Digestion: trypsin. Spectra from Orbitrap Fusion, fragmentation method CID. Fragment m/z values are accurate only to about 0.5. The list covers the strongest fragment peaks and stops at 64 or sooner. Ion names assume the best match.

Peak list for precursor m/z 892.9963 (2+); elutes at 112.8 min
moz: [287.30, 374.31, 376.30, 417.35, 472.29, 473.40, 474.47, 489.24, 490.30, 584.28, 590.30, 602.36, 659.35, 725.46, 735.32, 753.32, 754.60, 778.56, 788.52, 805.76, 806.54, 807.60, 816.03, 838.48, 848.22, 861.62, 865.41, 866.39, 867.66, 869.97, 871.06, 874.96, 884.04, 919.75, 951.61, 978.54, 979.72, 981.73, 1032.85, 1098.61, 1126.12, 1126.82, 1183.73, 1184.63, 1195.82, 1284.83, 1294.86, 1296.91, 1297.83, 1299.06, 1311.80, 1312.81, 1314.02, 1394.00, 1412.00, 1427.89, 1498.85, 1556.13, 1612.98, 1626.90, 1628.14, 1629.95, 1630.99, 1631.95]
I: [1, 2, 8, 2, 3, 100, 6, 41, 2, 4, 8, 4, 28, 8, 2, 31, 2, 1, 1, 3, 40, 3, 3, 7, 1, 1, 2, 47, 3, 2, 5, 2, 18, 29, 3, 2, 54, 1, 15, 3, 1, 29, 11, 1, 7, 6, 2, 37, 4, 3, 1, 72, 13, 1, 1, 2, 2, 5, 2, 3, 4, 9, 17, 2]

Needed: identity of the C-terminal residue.
Lysine, written K.

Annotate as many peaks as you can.
b1 287.30
b2 374.31
y1 376.30
b3-NH3 472.29
y2 473.40
y2 13C 474.47
b3 489.24
b3 13C 490.30
b4 590.30
y3 602.36
y4 659.35
a5 725.46
b5-H2O 735.32
b5 753.32
y5 806.54
y5 13C 807.60
a6 838.48
b6 866.39
precursor-H2O^2+ 884.04
y6 919.75
a7 951.61
b7 979.72
y7 1032.85
a8 1098.61
b8 1126.82
b9 1183.73
b9 13C 1184.63
y8 1195.82
a10 1284.83
b10-H2O 1294.86
y9 1296.91
y9 13C 1297.83
b10 1312.81
y11 1498.85

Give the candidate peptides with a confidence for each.
(tmt)-GSDTYIIFGEPK(tmt) (near certain, 99%)

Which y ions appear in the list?
y1, y2, y3, y4, y5, y6, y7, y8, y9 and y11.